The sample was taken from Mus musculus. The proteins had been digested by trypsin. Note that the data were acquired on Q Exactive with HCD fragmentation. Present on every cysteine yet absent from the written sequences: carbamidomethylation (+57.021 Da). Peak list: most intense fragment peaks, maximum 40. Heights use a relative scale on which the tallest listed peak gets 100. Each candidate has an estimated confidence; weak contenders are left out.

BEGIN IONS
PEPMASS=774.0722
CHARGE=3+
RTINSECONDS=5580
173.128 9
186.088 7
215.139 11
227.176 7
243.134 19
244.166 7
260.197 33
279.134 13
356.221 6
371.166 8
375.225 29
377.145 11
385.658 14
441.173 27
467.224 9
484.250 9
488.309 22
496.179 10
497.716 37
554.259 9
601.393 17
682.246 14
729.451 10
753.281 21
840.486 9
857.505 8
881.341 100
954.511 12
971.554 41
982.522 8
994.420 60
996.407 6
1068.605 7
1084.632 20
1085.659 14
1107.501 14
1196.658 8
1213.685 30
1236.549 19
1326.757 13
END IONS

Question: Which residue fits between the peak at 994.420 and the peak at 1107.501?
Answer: The observed gap, 113.081, agrees with the residue mass of leucine or isoleucine (L/I), 113.084.

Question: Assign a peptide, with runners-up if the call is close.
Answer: N(deam)GGHEADAQILELNQQLLDLK - 0.90

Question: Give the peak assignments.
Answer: y2 +LK at 260.197, y3 +D at 375.225, y4 +L at 488.309, y5 +L at 601.393, y6 +Q at 729.451, y7 +Q at 857.505, y8 +N at 971.554, y9 +L at 1084.632, y10 +E at 1213.685, y11 +L at 1326.757, b5 at 496.179, b7 +AD at 682.246, b8 +A at 753.281, b8(2+) at 377.145, b9 +Q at 881.341, b9(2+) at 441.173, b10 +I at 994.420, b10(2+) at 497.716, b11 +L at 1107.501, b11(2+) at 554.259, b12 +E at 1236.549, y6-H2O(2+) at 356.221, y7-NH3 at 840.486, y10-NH3 at 1196.658, int. LE-CO at 215.139, int. IL at 227.176, int. LE at 243.134, int. NQQ at 371.166, int. LNQQ at 484.250